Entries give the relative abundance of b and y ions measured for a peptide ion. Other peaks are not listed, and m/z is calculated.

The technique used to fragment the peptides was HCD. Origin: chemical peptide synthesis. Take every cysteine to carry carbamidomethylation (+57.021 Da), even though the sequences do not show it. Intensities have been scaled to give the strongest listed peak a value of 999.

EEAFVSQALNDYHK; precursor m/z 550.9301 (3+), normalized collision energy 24
- [147.113, 32] = y(1)
- [224.121, 2] = y(3)^2+
- [259.092, 72] = b(2)
- [281.635, 2] = y(4)^2+
- [284.172, 22] = y(2)
- [330.130, 18] = b(3)
- [338.656, 10] = y(5)^2+
- [395.198, 20] = y(6)^2+
- [430.717, 38] = y(7)^2+
- [447.235, 27] = y(3)
- [477.198, 11] = b(4)
- [494.746, 71] = y(8)^2+
- [538.262, 909] = y(9)^2+
- [562.262, 24] = y(4)
- [576.266, 12] = b(5)
- [587.796, 999] = y(10)^2+
- [661.330, 395] = y(11)^2+
- [663.298, 3] = b(6)
- [676.305, 105] = y(5)
- [696.849, 388] = y(12)^2+
- [761.370, 21] = y(13)^2+
- [789.389, 90] = y(6)
- [791.357, 5] = b(7)
- [860.426, 137] = y(7)
- [862.394, 10] = b(8)
- [988.485, 22] = y(8)
- [1075.517, 63] = y(9)
- [1174.585, 7] = y(10)
- [1204.548, 1] = b(11)

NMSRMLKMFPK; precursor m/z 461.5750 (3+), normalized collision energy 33
- [147.113, 301] = y(1)
- [244.166, 999] = y(2)
- [246.091, 36] = b(2)
- [325.688, 26] = y(5)^2+
- [382.230, 17] = y(6)^2+
- [391.234, 243] = y(3)
- [489.224, 51] = b(4)
- [496.746, 64] = b(8)^2+
- [522.274, 292] = y(4)
- [525.801, 37] = y(8)^2+
- [569.317, 898] = y(9)^2+
- [618.806, 16] = b(10)^2+
- [620.264, 75] = b(5)
- [634.837, 419] = y(10)^2+
- [650.369, 139] = y(5)
- [733.348, 87] = b(6)
- [763.453, 26] = y(6)
- [861.443, 34] = b(7)
- [992.484, 17] = b(8)

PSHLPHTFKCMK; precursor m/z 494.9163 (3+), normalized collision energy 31
- [147.113, 999] = y(1)
- [185.092, 343] = b(2)
- [266.648, 89] = b(5)^2+
- [322.151, 121] = b(3)
- [335.177, 158] = b(6)^2+
- [385.701, 113] = b(7)^2+
- [407.701, 159] = y(6)^2+
- [435.235, 278] = b(4)
- [438.184, 177] = y(3)
- [459.235, 110] = b(8)^2+
- [476.231, 289] = y(7)^2+
- [523.283, 117] = b(9)^2+
- [524.757, 445] = y(8)^2+
- [532.288, 354] = b(5)
- [566.279, 138] = y(4)
- [581.299, 250] = y(9)^2+
- [649.828, 297] = y(10)^2+
- [668.818, 109] = b(11)^2+
- [693.344, 660] = y(11)^2+
- [713.347, 283] = y(5)
- [770.394, 98] = b(7)
- [814.395, 444] = y(6)
- [1048.507, 750] = y(8)

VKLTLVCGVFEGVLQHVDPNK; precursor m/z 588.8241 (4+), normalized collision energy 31
- [147.113, 98] = y(1)
- [228.171, 83] = b(2)
- [261.156, 72] = y(2)
- [327.731, 31] = b(6)^2+
- [341.255, 36] = b(3)
- [355.185, 28] = y(6)^2+
- [358.208, 999] = y(3)
- [419.214, 28] = y(7)^2+
- [436.257, 55] = b(8)^2+
- [442.302, 63] = b(4)
- [461.574, 119] = y(12)^3+
- [473.235, 130] = y(4)
- [475.756, 92] = y(8)^2+
- [525.291, 44] = y(9)^2+
- [553.801, 525] = y(10)^2+
- [555.386, 262] = b(5)
- [566.947, 92] = y(15)^3+
- [572.304, 88] = y(5)
- [618.323, 347] = y(11)^2+
- [654.455, 250] = b(6)
- [691.857, 904] = y(12)^2+
- [709.363, 187] = y(6)
- [741.391, 95] = y(13)^2+
- [751.740, 28] = y(20)^3+
- [769.902, 276] = y(14)^2+
- [814.486, 47] = b(7)
- [837.421, 95] = y(7)
- [849.917, 160] = y(15)^2+
- [871.507, 325] = b(8)
- [950.505, 205] = y(8)
- [970.575, 144] = b(9)
- [1049.574, 23] = y(9)
- [1106.595, 119] = y(10)
- [1235.638, 23] = y(11)
- [1382.706, 36] = y(12)

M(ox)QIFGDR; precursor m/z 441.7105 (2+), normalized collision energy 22
- [175.119, 97] = y(1)
- [247.622, 16] = y(4)^2+
- [276.101, 508] = b(2)
- [290.146, 33] = y(2)
- [304.164, 13] = y(5)^2+
- [347.167, 310] = y(3)
- [368.193, 6] = y(6)^2+
- [389.185, 438] = b(3)
- [494.236, 999] = y(4)
- [536.254, 42] = b(4)
- [593.275, 2] = b(5)
- [607.320, 715] = y(5)
- [708.302, 14] = b(6)
- [735.378, 84] = y(6)

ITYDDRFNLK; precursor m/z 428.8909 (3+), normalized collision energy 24
- [147.113, 29] = y(1)
- [215.139, 57] = b(2)
- [260.197, 9] = y(2)
- [339.208, 11] = y(5)^2+
- [374.240, 3] = y(3)
- [396.722, 99] = y(6)^2+
- [454.235, 28] = y(7)^2+
- [493.229, 4] = b(4)
- [513.238, 3] = b(8)^2+
- [521.308, 3] = y(4)
- [535.767, 493] = y(8)^2+
- [569.780, 1] = b(9)^2+
- [586.291, 999] = y(9)^2+
- [677.409, 9] = y(5)
- [792.436, 6] = y(6)
- [907.463, 17] = y(7)
- [1025.469, 18] = b(8)
- [1070.526, 2] = y(8)

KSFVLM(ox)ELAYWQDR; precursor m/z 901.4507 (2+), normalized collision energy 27
- [175.119, 406] = y(1)
- [290.146, 72] = y(2)
- [363.203, 227] = b(3)
- [418.204, 266] = y(3)
- [462.271, 498] = b(4)
- [575.355, 538] = b(5)
- [604.284, 684] = y(4)
- [722.391, 226] = b(6)
- [767.347, 856] = y(5)
- [837.403, 232] = y(13)^2+
- [838.384, 999] = y(6)
- [851.433, 292] = b(7)
- [951.468, 662] = y(7)
- [964.517, 520] = b(8)
- [1035.554, 379] = b(9)
- [1080.511, 733] = y(8)
- [1198.618, 248] = b(10)
- [1227.546, 649] = y(9)
- [1340.630, 667] = y(10)
- [1384.697, 74] = b(11)
- [1439.699, 134] = y(11)

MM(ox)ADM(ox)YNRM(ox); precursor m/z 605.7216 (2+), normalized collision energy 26
- [166.053, 152] = y(1)
- [279.083, 493] = b(2)
- [322.154, 86] = y(2)
- [350.120, 160] = b(3)
- [436.197, 127] = y(3)
- [465.147, 98] = b(4)
- [466.684, 51] = y(7)^2+
- [523.199, 65] = b(8)^2+
- [540.201, 317] = y(8)^2+
- [599.261, 165] = y(4)
- [612.183, 45] = b(5)
- [746.296, 155] = y(5)
- [775.246, 24] = b(6)
- [861.323, 307] = y(6)
- [889.289, 18] = b(7)
- [932.360, 999] = y(7)
- [1045.390, 56] = b(8)
- [1079.396, 74] = y(8)